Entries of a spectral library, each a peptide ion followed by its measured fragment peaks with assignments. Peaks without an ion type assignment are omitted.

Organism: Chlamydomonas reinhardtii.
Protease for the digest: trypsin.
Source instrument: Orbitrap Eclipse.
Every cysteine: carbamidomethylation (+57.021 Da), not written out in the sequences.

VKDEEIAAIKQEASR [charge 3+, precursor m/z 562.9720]
973.542 (rel. 182) [y9]
969.523 (rel. 45) [b9]
902.504 (rel. 129) [y8]
856.440 (rel. 82) [b8]
831.468 (rel. 88) [y7]
794.420 (rel. 158) [y14++]
730.373 (rel. 1000) [y13++]
722.361 (rel. 38) [y13-NH3++ isotope]
721.864 (rel. 37) [y13-NH3++]
718.384 (rel. 210) [y6]
672.860 (rel. 108) [y12++]
663.852 (rel. 40) [y12-H2O++]
608.338 (rel. 88) [y11++]
590.289 (rel. 244) [y5]
556.966 (rel. 36) [p-H2O+++]
543.816 (rel. 70) [y10++]
529.949 (rel. 352) [y14+++]
487.275 (rel. 99) [y9++]
487.204 (rel. 60) [internal DEEI]
462.230 (rel. 81) [y4]
416.238 (rel. 40) [y7++]
374.119 (rel. 126) [internal DEE]
359.695 (rel. 59) [y6++]
343.197 (rel. 38) [b3]
333.188 (rel. 71) [y3]
245.076 (rel. 64) [internal DE]
228.170 (rel. 89) [b2]
211.144 (rel. 40) [b2-NH3]
Posterior probability: 99%

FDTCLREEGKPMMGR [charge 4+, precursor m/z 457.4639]
789.355 (rel. 75) [b13-H2O++]
732.349 (rel. 126) [y12++]
723.835 (rel. 22) [b12-H2O++]
652.334 (rel. 84) [y11++]
595.792 (rel. 23) [y10++]
591.274 (rel. 1000) [y5]
574.248 (rel. 28) [y5-NH3]
560.593 (rel. 834) [y14+++]
522.251 (rel. 859) [y13+++]
494.221 (rel. 201) [y4]
488.568 (rel. 90) [y12+++]
453.212 (rel. 230) [p-H2O++++ isotope]
452.961 (rel. 219) [p-H2O++++]
435.225 (rel. 39) [y11+++]
397.530 (rel. 26) [y10+++]
388.699 (rel. 54) [y7++]
377.112 (rel. 26) [internal DTC]
363.181 (rel. 172) [y3]
359.102 (rel. 22) [internal DTC-H2O]
346.154 (rel. 20) [y3-NH3]
296.141 (rel. 509) [y5++]
263.103 (rel. 229) [b2]
262.085 (rel. 31) [internal TC]
235.108 (rel. 247) [a2]
232.140 (rel. 33) [y2]
229.100 (rel. 40) [internal PM]
217.082 (rel. 27) [internal DT]
201.106 (rel. 53) [internal PM-CO]
189.087 (rel. 63) [internal DT-CO]
186.124 (rel. 114) [internal GK]
175.119 (rel. 40) [y1]
Posterior probability: 99%